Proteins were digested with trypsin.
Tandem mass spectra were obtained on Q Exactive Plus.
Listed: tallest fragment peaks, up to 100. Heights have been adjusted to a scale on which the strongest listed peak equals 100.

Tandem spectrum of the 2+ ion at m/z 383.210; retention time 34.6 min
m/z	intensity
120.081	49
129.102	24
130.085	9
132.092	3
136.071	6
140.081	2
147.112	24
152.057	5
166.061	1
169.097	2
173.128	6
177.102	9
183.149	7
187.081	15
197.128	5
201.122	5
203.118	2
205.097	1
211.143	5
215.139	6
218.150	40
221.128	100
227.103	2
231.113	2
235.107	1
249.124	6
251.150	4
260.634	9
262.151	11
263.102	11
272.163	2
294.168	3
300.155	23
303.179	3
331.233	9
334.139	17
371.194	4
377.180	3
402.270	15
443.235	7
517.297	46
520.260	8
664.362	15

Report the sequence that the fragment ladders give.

Converting the precursor at m/z 383.210 (2+) to neutral mass gives 764.405 Da.

Series: y; read from: C-terminus; start: water plus a proton (19.018):
y1 147.112: +128.094 = K
y2 218.150: +71.038 = A
y3 331.233: +113.083 = L/I
y(n) 517.297: +186.064 = a gap, perhaps W, or A + D, or E + G
y(n) 664.362: +147.065 = F
MH+ exceeds the last y ion by 101.05, corresponding to T

The steps fix TF[186.064]LAK, where a mass stands for residues that they leave open. Each L may be isoleucine.

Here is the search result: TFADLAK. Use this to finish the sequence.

- AD: calculated 186.064, observed 186.064
The whole peptide comes to 764.407 Da, against 764.405 measured.

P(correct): 95%
Interpreted peaks: 120.081 = imm F; 129.102 = y1-H2O; 130.085 = y1-NH3; 147.112 = y1; 201.122 = y2-NH3; 218.150 = y2; 221.128 = a2; 231.113 = b2-H2O; 249.124 = b2; 300.155 = int(ADL); 331.233 = y3; 334.139 = int(FAD); 371.194 = int(ADLA); 517.297 = y5; 664.362 = y6